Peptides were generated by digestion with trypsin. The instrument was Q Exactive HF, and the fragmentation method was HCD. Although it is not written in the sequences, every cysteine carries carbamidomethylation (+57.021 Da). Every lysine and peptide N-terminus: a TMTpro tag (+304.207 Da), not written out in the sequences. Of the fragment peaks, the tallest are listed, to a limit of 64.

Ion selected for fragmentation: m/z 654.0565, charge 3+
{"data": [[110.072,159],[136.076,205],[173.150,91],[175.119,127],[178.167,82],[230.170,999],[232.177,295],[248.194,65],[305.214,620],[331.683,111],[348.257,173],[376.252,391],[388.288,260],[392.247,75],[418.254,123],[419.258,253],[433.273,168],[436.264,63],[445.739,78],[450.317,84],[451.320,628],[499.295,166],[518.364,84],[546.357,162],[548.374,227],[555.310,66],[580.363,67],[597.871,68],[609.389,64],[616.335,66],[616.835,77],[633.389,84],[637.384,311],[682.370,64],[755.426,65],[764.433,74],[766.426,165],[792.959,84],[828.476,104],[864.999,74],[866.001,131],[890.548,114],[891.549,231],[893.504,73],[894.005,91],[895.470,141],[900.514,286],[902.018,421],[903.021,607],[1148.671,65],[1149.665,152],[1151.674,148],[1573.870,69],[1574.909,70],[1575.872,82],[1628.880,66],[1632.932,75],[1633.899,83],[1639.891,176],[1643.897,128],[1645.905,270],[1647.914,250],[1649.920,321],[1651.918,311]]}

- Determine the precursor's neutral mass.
  That works out to 1959.148 Da: (m/z − 1.00728) × 3.

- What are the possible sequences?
  AGLSKEEGEK (confident)

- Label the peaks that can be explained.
  305.214 -> cleaved tag, 348.257 -> a1, 376.252 -> b1, 433.273 -> b2, 451.320 -> y1, 518.364 -> a3, 546.357 -> b3, 580.363 -> y2, 597.871 -> b6++, 633.389 -> b4, 637.384 -> y3, 755.426 -> b9++, 766.426 -> y4, 792.959 -> y9++, 895.470 -> y5

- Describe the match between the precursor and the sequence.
  Referenced to the computed m/z of 654.0559, the error is +0.9 ppm.